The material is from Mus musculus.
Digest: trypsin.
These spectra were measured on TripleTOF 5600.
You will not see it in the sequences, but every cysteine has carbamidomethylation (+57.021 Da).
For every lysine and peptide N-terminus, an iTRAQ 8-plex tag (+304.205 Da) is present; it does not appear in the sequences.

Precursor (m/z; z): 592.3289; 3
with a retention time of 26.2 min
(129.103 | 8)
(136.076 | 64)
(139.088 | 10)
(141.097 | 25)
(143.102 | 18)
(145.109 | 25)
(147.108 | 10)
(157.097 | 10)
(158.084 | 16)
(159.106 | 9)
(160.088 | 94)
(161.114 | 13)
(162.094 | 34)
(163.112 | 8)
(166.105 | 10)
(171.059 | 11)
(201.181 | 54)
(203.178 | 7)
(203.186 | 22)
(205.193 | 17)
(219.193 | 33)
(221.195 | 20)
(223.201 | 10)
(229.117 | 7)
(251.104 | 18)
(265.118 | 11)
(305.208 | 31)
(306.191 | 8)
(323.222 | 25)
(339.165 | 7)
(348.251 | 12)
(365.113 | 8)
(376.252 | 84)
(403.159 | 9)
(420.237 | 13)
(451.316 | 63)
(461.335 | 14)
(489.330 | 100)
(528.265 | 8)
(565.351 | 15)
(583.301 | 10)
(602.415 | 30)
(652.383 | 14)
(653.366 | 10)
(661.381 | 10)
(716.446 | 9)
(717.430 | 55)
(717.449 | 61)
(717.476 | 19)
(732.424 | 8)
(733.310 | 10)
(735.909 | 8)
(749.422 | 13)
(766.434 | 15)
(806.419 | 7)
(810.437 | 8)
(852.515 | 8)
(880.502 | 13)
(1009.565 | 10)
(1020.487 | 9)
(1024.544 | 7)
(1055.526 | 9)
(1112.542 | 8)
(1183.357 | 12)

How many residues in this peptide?
Residue count: 10.

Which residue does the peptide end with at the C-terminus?
K (lysine).

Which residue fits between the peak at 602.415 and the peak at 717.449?
Here the gap is 115.034, a match for aspartate (D) with its residue mass of 115.027.

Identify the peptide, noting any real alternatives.
ALIDYENSNK
Reliability: very high, 99%

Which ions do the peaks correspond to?
y1+ = 451.32 | y2+ = 565.35 | y3+ = 652.38 | y4+ = 766.43 | b1+ = 376.25 | b2+ = 489.33 | b3+ = 602.42 | b4+ = 717.45 | b5+ = 880.50 | b6+ = 1009.57 | y4-NH3+ = 749.42 | a1+ = 348.25 | a2+ = 461.34 | a5+ = 852.52 | Y immonium = 136.08

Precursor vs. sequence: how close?
Taking 592.3314 as the calculated m/z, the error equals -4.1 ppm.